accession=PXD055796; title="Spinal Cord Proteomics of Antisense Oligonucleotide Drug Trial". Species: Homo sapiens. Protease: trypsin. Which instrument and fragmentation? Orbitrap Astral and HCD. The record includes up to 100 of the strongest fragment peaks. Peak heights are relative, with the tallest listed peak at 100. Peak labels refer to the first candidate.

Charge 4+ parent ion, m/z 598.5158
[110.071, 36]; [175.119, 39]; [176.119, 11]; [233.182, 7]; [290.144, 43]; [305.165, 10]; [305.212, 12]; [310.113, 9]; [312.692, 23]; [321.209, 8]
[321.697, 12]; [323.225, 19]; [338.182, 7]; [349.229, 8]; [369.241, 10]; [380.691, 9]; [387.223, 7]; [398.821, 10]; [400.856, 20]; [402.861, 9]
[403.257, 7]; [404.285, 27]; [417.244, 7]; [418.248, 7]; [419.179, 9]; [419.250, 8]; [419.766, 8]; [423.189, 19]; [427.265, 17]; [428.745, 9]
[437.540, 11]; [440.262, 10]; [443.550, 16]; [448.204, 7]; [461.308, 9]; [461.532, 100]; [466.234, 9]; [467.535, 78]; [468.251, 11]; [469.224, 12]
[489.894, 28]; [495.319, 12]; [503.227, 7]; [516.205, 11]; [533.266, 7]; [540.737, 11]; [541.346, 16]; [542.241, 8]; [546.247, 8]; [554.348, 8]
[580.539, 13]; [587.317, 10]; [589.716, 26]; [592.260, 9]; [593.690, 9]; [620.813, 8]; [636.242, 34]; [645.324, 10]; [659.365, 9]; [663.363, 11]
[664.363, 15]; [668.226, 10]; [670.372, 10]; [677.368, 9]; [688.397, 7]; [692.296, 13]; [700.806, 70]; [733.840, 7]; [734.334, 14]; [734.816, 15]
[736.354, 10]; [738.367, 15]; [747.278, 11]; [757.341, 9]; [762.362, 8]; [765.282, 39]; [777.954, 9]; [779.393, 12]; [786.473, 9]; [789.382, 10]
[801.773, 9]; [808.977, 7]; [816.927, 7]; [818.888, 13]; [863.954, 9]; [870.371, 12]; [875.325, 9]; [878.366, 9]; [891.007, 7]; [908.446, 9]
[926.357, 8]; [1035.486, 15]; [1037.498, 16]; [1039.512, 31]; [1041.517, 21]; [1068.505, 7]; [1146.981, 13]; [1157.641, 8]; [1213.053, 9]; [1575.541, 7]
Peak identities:
175.119,y1
290.144,y2
636.242,y5
765.282,y6
878.366,y7
875.325,y14^2
404.285,b1
541.346,b2
321.697,b3^2
466.234,b5^2
546.247,b6^2
700.806,b9^2
467.535,b9^3
757.341,b10^2
310.113,y5-NH3^2
747.278,y6-H2O
312.692,b3-H2O^2
110.071,immonium H
305.212,tag ion
Matches:
#1 (tmtpro)-VHTEC(cam)C(cam)HGDLLEC(cam)ADDR	0.99
PTMs: a TMTpro tag on the N-terminus, carbamidomethylation on C5, carbamidomethylation on C6 and carbamidomethylation on C13
Chemical formula: C89[13C]7H152N28[15N]2O35S3
Monoisotopic mass: 2390.0374 Da
Error: -1.4 ppm
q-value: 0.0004
Protein: Albumin (ALB, P02768)
Protein positions: 265-281
Protein's organism: Homo sapiens
Order taken from the database: E4-C5, H7-D9, C13-D15